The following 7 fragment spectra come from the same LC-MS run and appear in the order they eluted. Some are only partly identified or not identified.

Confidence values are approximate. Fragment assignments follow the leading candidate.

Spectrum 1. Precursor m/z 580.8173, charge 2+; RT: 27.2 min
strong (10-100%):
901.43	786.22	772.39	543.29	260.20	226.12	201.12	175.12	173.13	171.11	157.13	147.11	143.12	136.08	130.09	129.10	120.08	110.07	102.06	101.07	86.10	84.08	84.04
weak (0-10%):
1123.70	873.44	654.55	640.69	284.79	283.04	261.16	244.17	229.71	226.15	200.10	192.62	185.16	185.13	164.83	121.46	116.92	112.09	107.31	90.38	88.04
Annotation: nothing assigned
Peptide call: unknown
Neutral mass: 1159.620 Da

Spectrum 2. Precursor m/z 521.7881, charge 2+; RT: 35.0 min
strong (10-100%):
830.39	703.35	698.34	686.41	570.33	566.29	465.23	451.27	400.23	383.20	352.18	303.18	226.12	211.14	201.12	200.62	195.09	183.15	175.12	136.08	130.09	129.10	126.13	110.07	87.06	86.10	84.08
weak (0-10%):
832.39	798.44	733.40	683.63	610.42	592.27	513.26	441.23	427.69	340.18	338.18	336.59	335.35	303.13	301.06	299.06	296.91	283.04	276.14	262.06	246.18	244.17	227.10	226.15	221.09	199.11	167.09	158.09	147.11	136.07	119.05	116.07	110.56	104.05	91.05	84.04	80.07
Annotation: nothing assigned
Peptide call: none found
Neutral mass: 1041.562 Da

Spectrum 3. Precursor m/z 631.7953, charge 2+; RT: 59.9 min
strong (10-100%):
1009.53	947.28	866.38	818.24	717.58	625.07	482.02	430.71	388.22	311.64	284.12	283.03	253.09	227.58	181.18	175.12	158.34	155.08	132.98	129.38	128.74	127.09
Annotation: 388.22 [y4] | 866.38 [y8] | 155.08 [b2] | 284.12 [b3] | 127.09 [a2]
Peptide call: GPEIDFESPSGK [fair, 65%]
Neutral mass: 1261.576 Da

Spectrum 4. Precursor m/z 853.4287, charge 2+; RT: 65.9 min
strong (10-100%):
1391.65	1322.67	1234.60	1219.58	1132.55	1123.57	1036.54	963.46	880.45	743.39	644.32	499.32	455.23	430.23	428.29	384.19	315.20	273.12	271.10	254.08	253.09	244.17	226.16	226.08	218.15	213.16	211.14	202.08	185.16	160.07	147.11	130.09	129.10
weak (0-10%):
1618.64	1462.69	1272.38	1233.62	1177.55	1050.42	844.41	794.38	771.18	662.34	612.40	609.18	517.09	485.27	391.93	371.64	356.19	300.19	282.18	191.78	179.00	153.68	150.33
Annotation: nothing assigned
Peptide call: not identified
Neutral mass: 1704.843 Da

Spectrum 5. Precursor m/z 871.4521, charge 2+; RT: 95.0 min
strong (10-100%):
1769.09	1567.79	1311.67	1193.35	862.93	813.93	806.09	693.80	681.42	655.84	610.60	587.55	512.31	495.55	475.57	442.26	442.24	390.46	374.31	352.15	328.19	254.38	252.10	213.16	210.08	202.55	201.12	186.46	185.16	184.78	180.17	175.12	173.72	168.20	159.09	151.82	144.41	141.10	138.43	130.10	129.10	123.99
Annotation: nothing assigned
Peptide call: no reliable match
Neutral mass: 1740.890 Da

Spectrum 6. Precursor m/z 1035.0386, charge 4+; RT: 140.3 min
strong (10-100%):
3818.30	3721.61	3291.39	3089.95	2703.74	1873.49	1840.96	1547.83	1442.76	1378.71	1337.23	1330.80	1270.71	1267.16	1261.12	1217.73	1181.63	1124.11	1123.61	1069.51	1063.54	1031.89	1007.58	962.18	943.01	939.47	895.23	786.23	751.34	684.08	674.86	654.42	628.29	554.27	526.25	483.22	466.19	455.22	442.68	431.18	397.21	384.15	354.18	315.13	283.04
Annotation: nothing assigned
Peptide call: no confident match
Neutral mass: 4136.125 Da

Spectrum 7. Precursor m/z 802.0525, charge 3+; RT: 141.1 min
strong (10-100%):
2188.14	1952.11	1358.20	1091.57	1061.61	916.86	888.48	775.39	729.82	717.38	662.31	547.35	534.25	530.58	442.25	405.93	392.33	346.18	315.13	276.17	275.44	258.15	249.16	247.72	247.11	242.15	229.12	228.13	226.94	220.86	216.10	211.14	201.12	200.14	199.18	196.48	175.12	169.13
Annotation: 175.12 [y1] | 276.17 [y2] | 534.25 [y4] | 662.31 [y5] | 775.39 [y6] | 888.48 [y7] | 229.12 [b2] | 201.12 [a2] | 315.13 [QDA internal]
Peptide call: DLSATESQLQDAQELLQEETR [good, 90%]
Monoisotopic mass: 2403.1401 Da | Neutral mass: 2403.136 Da

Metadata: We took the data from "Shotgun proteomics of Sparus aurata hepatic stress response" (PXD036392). The biological source of the sample is Sparus aurata. Recorded for this sample: material: liver; trial: overcrowding; time: 54 days. Protein digestion was performed with trypsin. Instrument of acquisition: Q Exactive.